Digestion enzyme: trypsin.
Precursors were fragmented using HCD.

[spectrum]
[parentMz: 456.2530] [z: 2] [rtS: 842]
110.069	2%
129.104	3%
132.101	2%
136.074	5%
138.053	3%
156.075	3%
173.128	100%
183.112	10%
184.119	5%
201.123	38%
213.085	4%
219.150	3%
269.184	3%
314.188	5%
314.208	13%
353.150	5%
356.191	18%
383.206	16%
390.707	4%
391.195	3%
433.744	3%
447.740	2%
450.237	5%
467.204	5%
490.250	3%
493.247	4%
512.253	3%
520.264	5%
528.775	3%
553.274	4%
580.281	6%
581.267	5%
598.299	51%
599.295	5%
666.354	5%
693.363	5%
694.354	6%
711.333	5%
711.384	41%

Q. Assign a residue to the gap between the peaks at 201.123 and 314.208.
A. Gap of 113.085 observed, consistent with residue mass 113.084 for leucine or isoleucine (L/I).

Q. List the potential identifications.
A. SLISQHNI, probability 0.98

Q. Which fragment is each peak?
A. 173.128 a(2), 598.299 y(5), 711.384 y(6), 201.123 b(2), 356.191 y(6)++, 383.206 y(3), 314.208 b(3), 183.112 b(2)-H2O, 694.354 y(6)-NH3, 580.281 y(5)-H2O, 666.354 b(6), 467.204 int SQHN, 581.267 y(5)-NH3, 693.363 y(6)-H2O, 390.707 b(7)++, 447.740 parent-NH3++, 110.069 H immonium, 132.101 y(1)

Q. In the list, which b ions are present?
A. b2, b3, b6 and b7.